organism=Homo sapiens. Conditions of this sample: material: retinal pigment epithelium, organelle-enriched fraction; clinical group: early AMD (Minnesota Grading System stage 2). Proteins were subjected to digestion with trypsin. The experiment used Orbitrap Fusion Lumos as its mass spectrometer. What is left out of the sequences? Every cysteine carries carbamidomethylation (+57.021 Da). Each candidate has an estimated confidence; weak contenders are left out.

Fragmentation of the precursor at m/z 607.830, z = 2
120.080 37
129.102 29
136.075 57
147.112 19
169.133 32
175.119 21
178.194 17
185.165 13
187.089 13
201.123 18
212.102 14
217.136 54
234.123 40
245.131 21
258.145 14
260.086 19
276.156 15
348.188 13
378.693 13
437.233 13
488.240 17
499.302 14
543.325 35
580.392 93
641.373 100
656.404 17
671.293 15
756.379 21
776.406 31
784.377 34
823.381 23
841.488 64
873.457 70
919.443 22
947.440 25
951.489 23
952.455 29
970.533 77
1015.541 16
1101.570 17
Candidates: {"IMESLPQIQR": "confident"}
Mods: none | Elemental formula: C52H91N15O16S | Calculated monoisotopic mass: 1213.6489 Da | Share of listed intensity explained: 29% | Bonds covered: 5 of 9 | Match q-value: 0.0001 | Protein: Nesprin-2 (SYNE2, Q8WXH0) | Taxon: Homo sapiens | Neutral mass: 1213.645 Da | Stretches of unproven order: S4-L5, P6-Q9
Assigned peaks:
ion	m/z
y1	175.119
a2	217.136
b2	245.131
y5	641.373
y7	841.488
y8	970.533
y9	1101.570